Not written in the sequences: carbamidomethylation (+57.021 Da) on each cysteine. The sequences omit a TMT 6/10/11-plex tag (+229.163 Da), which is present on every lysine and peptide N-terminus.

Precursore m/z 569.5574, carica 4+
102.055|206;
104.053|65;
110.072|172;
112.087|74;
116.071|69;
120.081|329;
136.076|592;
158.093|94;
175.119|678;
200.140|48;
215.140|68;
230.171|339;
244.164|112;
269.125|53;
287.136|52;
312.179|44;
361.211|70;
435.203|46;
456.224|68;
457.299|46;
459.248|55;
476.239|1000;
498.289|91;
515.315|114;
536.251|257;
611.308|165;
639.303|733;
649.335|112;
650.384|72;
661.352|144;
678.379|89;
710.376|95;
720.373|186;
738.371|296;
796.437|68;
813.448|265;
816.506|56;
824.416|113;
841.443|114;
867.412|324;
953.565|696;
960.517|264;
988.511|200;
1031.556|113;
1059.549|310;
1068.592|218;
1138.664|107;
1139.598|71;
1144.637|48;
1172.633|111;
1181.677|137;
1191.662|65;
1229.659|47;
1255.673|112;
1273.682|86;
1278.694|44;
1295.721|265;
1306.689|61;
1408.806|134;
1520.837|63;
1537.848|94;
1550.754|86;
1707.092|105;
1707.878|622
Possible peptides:
- MDYVEINIDHKFHR - near certain, 99%
Mods: only the fixed ones; Chemical formula: C97[13C]8H161N25[15N]2O27S; Theoretical neutral mass: 2274.1985 Da; Error: +0.9 ppm; Share of listed intensity explained: 60%; Taxon: Homo sapiens; Neutral mass: 2274.200 Da; Residues the ladder does not order: none
Marked peaks: 102.055 = imm(E) | 104.053 = imm(M) | 110.072 = imm(H) | 112.087 = imm(R-NH3) | 120.081 = imm(F) | 136.076 = imm(Y) | 158.093 = y1-NH3 | 175.119 = y1 | 230.171 = cleaved tag | 312.179 = y2 | 361.211 = b1 | 459.248 = y3 | 476.239 = b2 | 611.308 = a3 | 639.303 = b3 | 710.376 = a4 | 738.371 = b4 | 816.506 = y4 | 867.412 = b5 | 953.565 = y5 | 1068.592 = y6 | 1181.677 = y7 | 1278.694 = y8-NH3 | 1295.721 = y8 | 1408.806 = y9 | 1537.848 = y10

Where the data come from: Species sampled: Homo sapiens. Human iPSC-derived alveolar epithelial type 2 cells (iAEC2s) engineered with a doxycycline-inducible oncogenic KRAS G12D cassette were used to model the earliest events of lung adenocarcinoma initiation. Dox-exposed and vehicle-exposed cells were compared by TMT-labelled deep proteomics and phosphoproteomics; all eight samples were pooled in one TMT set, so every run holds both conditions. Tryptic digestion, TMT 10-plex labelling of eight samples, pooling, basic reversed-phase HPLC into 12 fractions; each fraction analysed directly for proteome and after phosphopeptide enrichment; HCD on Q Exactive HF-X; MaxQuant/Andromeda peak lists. The sample: strain: iPSC line with NKX2-1 GFP and SFTPC tdTomato reporters; material: iPSC-derived alveolar epithelial type 2 cells; genotype: doxycycline-inducible KRAS G12D in AAVS1; extract: whole proteome; tmt mix: doxycycline vs vehicle. Digestion was done with trypsin. The spectra were recorded on Q Exactive HF-X. Peaks come from MaxQuant's processed lists, in which most multiply charged fragments are given as 1+.